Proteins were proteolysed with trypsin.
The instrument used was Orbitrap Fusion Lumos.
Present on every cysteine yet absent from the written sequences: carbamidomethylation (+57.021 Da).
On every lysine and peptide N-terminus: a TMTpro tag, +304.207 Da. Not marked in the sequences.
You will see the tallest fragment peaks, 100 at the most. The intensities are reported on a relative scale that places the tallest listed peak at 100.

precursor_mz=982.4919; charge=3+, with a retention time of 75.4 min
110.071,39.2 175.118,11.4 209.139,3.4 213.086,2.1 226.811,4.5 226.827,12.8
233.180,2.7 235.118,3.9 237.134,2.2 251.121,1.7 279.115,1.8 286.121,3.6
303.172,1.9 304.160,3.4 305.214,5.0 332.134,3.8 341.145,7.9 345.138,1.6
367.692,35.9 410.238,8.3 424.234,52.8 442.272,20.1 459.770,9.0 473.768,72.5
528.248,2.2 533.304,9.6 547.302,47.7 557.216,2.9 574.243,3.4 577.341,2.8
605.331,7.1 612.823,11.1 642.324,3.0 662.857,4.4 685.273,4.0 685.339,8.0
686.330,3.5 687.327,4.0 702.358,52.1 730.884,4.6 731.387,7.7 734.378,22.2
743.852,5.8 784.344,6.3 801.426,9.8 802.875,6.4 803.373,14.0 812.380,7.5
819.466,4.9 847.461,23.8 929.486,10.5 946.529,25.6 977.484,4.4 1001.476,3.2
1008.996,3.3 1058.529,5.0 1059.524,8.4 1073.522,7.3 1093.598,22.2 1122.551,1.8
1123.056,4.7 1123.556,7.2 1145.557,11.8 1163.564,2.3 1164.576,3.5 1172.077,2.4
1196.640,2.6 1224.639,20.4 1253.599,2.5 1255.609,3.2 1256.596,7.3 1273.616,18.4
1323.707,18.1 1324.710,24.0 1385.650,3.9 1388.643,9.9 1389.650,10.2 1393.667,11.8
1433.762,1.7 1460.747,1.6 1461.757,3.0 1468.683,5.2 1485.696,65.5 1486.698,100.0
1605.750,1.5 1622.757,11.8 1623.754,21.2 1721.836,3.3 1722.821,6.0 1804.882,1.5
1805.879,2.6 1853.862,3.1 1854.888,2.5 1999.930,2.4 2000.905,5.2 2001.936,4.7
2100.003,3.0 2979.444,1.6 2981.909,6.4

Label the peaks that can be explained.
{"y(1)": 175.118, "y(2)": 304.160, "y(6)": 702.358, "y(7)": 801.426, "y(8)": 929.486, "y(9)": 1058.529, "y(10)": 1145.557, "y(11)": 1273.616, "y(12)": 1388.643, "y(13)": 1485.696, "y(14)": 1622.757, "y(15)": 1721.836, "y(17)": 1999.930, "b(1)": 442.272, "b(2)": 605.331, "b(2)^2+": 303.172, "b(3)": 734.378, "b(3)^2+": 367.692, "b(4)": 847.461, "b(4)^2+": 424.234, "b(5)": 946.529, "b(5)^2+": 473.768, "b(6)": 1093.598, "b(6)^2+": 547.302, "b(7)": 1224.639, "b(7)^2+": 612.823, "b(8)": 1323.707, "b(9)^2+": 730.884, "b(14)^2+": 1008.996, "b(16)^2+": 1122.551, "y(6)-NH3": 685.339, "y(11)-H2O": 1255.609, "y(11)-NH3": 1256.596, "y(14)-H2O^2+": 802.875, "y(14)-NH3^2+": 803.373, "a(2)": 577.341, "a(4)": 819.466, "a(7)": 1196.640, "internal VH-CO": 209.139, "internal PD": 213.086, "internal HP": 235.118, "internal VH": 237.134, "internal FM-CO": 251.121, "internal FM": 279.115, "internal PGM": 286.121, "internal PDQ": 341.145, "internal QSE": 345.138, "internal PGMIE": 528.248, "internal PDQSE": 557.216, "internal PDQSEQ": 685.273, "imm. H": 110.071, "tag ion": 305.214, "b(9)^2+ 13C": 731.387, "b(8) 13C": 1324.710, "y(12) 13C": 1389.650, "y(13) 13C": 1486.698, "y(14) 13C": 1623.754}

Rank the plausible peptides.
1) HYEIVFMVHPDQSEQVPGMIER | firm

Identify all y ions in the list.
y1, y2, y6, y7, y8, y9, y10, y11, y12, y13, y14, y15 and y17.

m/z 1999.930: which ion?
What appears at m/z 1999.930 is y(17), namely the last 17 residues (FMVHPDQSEQVPGMIER), charge 1+.